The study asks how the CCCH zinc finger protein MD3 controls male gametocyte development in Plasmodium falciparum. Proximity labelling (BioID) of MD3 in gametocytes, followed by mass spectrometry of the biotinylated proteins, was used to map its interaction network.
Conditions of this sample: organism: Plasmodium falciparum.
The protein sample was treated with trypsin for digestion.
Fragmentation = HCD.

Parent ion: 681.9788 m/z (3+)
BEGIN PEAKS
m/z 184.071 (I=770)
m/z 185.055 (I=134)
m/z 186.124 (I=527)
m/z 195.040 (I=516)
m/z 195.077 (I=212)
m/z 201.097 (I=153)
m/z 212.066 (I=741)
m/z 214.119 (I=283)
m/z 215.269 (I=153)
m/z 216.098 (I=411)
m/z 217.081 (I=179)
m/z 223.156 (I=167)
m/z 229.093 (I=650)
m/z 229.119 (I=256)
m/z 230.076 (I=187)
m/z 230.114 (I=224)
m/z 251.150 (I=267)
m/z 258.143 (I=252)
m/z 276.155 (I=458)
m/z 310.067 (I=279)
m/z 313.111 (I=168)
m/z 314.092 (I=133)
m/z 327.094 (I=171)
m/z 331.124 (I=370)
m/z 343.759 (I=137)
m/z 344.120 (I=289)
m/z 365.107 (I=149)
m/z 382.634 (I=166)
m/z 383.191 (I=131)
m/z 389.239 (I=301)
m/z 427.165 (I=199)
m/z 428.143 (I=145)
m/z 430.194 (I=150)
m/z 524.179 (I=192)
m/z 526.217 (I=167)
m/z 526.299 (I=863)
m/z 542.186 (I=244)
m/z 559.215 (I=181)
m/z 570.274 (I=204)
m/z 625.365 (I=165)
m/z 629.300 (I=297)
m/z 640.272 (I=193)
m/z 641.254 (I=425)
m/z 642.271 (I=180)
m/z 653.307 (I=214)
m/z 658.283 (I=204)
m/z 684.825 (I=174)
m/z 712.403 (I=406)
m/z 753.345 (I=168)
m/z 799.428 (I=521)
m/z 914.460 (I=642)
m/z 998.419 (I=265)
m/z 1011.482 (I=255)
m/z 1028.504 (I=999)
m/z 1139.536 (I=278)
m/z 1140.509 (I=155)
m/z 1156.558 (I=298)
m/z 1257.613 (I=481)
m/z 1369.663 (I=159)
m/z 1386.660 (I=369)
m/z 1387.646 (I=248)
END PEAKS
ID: NNDTNVETQNDSSVHIEK
Estimated confidence: confident, 99%
Could also be: none found
Modified residues: none
Mass error: +0.2 ppm
Cleavages seen: 14 of 17
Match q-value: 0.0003
Measured neutral mass: 2042.915 Da
Residues the ladder does not order: T4-N5, E17-K18
Fragment annotation: 276.155 y(2), 389.239 y(3), 526.299 y(4), 625.365 y(5), 712.403 y(6), 799.428 y(7), 914.460 y(8), 1028.504 y(9), 1156.558 y(10), 1257.613 y(11), 629.300 y(11)++, 1386.660 y(12), 229.093 b(2), 344.120 b(3), 559.215 b(5), 658.283 b(6), 258.143 y(2)-H2O, 1011.482 y(9)-NH3, 1139.536 y(10)-NH3, 570.274 y(10)-NH3++, 684.825 y(12)-H2O++, 212.066 b(2)-NH3, 327.094 b(3)-NH3, 427.165 b(4)-H2O, 428.143 b(4)-NH3, 542.186 b(5)-NH3, 640.272 b(6)-H2O, 641.254 b(6)-NH3, 998.419 b(9)-H2O, 201.097 a(2), 186.124 internal NV-CO, 214.119 internal NV, 216.098 internal TN, 217.081 internal DT, 223.156 internal HI-CO, 229.119 internal VE, 230.076 internal ND, 230.114 internal TQ, 251.150 internal HI, 331.124 internal NDT, 430.194 internal DTNV